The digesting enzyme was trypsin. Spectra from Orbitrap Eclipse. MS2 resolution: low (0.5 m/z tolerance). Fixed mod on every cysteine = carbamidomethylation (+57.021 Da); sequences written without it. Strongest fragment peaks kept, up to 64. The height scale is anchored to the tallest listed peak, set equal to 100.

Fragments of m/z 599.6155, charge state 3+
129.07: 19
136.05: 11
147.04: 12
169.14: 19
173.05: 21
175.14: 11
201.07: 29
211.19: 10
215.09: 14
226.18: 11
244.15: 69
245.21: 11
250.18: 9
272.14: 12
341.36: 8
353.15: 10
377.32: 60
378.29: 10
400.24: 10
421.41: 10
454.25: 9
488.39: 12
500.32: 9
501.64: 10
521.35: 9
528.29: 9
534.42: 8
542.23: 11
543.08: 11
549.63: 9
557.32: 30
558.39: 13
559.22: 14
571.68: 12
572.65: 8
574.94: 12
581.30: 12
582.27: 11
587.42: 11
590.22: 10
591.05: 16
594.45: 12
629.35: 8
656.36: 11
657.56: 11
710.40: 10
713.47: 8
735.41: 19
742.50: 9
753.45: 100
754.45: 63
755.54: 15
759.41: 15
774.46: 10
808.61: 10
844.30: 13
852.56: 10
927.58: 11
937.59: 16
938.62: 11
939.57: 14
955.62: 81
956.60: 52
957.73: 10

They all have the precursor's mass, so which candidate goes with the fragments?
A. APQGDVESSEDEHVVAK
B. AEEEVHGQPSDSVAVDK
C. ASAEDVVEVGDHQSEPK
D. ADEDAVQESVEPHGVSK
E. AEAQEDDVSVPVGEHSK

Answer: E
The number of matched b and y ions is 3 for A, 4 for B, 3 for C, 6 for D and 13 for E.

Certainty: 0.99
Labelled peaks:
147.04,y1
201.07,b2
244.15,a3
272.14,b3
377.32,y7++
400.24,b4
500.32,y4
557.32,y5
558.39,y5 13C
656.36,y6
735.41,y7-H2O
753.45,y7
754.45,y7 13C
759.41,b7
852.56,y8
939.57,y9